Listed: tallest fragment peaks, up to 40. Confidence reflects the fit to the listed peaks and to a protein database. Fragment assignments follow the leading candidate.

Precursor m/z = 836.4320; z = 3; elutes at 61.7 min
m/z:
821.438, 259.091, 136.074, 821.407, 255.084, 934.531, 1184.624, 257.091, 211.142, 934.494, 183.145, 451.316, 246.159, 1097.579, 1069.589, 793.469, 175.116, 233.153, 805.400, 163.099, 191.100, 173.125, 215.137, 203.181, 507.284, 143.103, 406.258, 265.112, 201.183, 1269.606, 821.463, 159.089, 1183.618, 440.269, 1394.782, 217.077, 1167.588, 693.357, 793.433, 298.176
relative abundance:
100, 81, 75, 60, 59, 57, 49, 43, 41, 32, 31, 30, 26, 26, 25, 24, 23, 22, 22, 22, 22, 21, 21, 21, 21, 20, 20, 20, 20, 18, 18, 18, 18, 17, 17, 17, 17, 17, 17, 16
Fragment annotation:
b1 +[iTRAQ8plex]-T 406.26
b5 821.44
b6 +I 934.53
b7 +Y 1097.58
b8 +S 1184.62
b10 +PL 1394.78
b8-17 1167.59
a7 1069.59
internal SPL 298.18
imm. Y 136.07
Top hit: [iTRAQ8plex]-TTGQEIYSPLLLAFTYESLG - probable, 85%
Mods: an iTRAQ 8-plex tag on the N-terminus
Precursor error: -16.3 ppm
Share of listed intensity explained: 33%
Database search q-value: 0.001
Precursor neutral mass: 2506.274 Da
Cleavage: one end was not made by the enzyme
Stretches of unproven order: T2-E5, P9-L10, L11-G20

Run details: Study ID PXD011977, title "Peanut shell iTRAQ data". Biological source: Arachis hypogaea. Digest: trypsin. The data come from TripleTOF 5600.